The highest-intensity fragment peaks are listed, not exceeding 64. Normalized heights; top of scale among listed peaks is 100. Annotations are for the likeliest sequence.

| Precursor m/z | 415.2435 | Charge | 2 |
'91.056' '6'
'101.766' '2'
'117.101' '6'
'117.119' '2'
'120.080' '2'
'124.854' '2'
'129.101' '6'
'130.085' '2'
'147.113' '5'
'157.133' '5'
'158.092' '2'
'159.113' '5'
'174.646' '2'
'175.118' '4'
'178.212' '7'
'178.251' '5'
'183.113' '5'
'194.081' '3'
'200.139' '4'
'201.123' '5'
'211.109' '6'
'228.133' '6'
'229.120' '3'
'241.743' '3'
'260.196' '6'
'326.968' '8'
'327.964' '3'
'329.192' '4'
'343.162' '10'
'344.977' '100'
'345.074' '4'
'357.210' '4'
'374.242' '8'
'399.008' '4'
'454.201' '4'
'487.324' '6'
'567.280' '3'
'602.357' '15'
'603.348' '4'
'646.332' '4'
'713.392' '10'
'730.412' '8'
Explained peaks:
147.11 y_1 +K
260.20 y_2 +L
374.24 y_3 +N
487.32 y_4 +I
602.36 y_5 +D
730.41 y_6 +Q
228.13 b_2 +VQ
343.16 b_3 +D
129.10 y_1-H2O
130.09 y_1-NH3
357.21 y_3-NH3
713.39 y_6-NH3
211.11 b_2-NH3
200.14 a_2
Candidate sequences:
1. VQDINLK (99%)
Calculated monoisotopic mass: 828.4705 Da
Bond coverage: 6 of 6
Observed mass: 828.472 Da
Residues whose order the peaks leave open: none

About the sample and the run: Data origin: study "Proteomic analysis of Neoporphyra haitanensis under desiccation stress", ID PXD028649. The sample derives from Pyropia haitanensis. Digestion of the proteins employed trypsin. Measured on Orbitrap Fusion Lumos (HCD).